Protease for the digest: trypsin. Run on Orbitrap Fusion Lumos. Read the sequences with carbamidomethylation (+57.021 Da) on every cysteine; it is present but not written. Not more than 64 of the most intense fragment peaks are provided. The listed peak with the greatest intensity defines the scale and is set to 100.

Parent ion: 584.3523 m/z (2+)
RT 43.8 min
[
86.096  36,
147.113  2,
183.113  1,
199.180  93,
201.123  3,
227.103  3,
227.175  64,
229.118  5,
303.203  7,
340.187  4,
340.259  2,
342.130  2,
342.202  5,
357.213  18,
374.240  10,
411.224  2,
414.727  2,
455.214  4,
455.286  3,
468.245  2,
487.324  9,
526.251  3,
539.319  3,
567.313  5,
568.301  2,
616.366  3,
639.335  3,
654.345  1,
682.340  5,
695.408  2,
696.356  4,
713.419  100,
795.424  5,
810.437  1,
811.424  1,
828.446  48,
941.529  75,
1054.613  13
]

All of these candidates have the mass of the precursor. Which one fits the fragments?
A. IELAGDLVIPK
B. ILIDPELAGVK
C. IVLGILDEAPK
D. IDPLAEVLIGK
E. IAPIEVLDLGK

Option B, ILIDPELAGVK. Series b and y, matched ions: 2 for A, 14 for B, 2 for C, 4 for D and 2 for E.

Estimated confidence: 0.99
Ion assignments:
147.113: y1
303.203: y3
374.240: y4
487.324: y5
616.366: y6
713.419: y7
357.213: y7++
828.446: y8
414.727: y8++
941.529: y9
1054.613: y10
227.175: b2
340.259: b3
455.286: b4
695.408: y7-H2O
810.437: y8-H2O
811.424: y8-NH3
199.180: a2
201.123: internal ID-CO
227.103: internal PE
229.118: internal ID
340.187: internal PEL
342.130: internal DPE
342.202: internal LID
411.224: internal PELA
455.214: internal IDPE
468.245: internal PELAG
567.313: internal PELAGV
86.096: imm(L/I)